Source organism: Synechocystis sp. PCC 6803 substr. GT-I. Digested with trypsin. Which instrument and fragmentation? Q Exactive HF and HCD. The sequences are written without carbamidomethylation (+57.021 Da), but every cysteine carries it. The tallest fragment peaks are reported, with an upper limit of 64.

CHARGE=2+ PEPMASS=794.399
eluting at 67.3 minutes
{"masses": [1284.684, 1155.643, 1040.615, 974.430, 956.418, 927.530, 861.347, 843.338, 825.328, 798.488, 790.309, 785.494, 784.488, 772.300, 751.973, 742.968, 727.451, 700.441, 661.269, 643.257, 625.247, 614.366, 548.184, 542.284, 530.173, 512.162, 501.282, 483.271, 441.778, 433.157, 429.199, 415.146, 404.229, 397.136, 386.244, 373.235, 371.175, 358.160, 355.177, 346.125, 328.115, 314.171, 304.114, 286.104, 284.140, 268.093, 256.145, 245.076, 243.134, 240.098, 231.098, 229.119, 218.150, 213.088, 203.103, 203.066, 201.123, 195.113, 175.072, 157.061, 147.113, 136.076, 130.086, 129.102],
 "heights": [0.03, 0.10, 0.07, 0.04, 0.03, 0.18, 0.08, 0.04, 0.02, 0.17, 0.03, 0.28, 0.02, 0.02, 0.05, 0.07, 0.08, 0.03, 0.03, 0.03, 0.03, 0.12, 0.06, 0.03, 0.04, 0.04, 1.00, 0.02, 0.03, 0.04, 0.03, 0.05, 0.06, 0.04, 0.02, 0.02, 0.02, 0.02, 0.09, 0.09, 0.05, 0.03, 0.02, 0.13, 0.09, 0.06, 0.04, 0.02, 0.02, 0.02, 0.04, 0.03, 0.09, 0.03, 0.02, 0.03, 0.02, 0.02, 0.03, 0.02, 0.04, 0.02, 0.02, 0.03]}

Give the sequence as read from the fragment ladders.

From precursor m/z 794.399 and charge 2+, the neutral mass comes to 1586.783 Da.

In the y series, reading runs from the C-terminus and begins at water plus a proton (19.018):
y1 147.113: +128.095 = K
y2 218.150: +71.037 = A
y3 404.229: +186.079 = W
y4 501.282: +97.053 = P
y5 614.366: +113.084 = L/I
y6 727.451: +113.085 = L/I
y7 798.488: +71.037 = A
y8 927.530: +129.042 = E
y9 1040.615: +113.085 = L/I
y10 1155.643: +115.028 = D
y11 1284.684: +129.041 = E
How far from the last y ion to MH+? 303.11 = a gap of unknown composition

With a proton (1.007) as the starting point, the b ladder from the N-terminus reads:
b2 203.066: +202.059 = tentatively A + M, or D + S, order unknown
b3 304.114: +101.048 = T
b4 433.157: +129.043 = E
b5 548.184: +115.027 = D
b6 661.269: +113.085 = L/I
b7 790.309: +129.040 = E
b8 861.347: +71.038 = A
b9 974.430: +113.083 = L/I

These singly charged ions give only part of the sequence: <202.059>TEDLEALLPWAK. I and L are not distinguished.

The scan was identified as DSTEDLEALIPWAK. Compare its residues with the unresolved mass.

DS accounts for the 202.059 gap (calc. 202.059).
The peptide's calculated mass is 1586.783 Da.

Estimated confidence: 99%
Explained peaks:
129.102 y1-18
130.086 y1-17
147.113 y1
175.072 a2
201.123 y2-17
203.066 b2
203.103 internal-TE-28
213.088 internal-TE-18
218.150 y2
229.119 internal-DL
231.098 internal-TE
243.134 internal-LE
245.076 internal-ED
256.145 internal-PW-28
284.140 internal-PW
286.104 b3-18
304.114 b3
314.171 internal-LEA
328.115 internal-TED-18
346.125 internal-TED
355.177 internal-PWA
358.160 internal-EDL
404.229 y3
415.146 b4-18
429.199 internal-DLEA
433.157 b4
483.271 y4-18
501.282 y4
530.173 b5-18
548.184 b5
614.366 y5
643.257 b6-18
661.269 b6
727.451 y6
772.300 b7-18
790.309 b7
798.488 y7
843.338 b8-18
861.347 b8
927.530 y8
956.418 b9-18
974.430 b9
1040.615 y9
1155.643 y10
1284.684 y11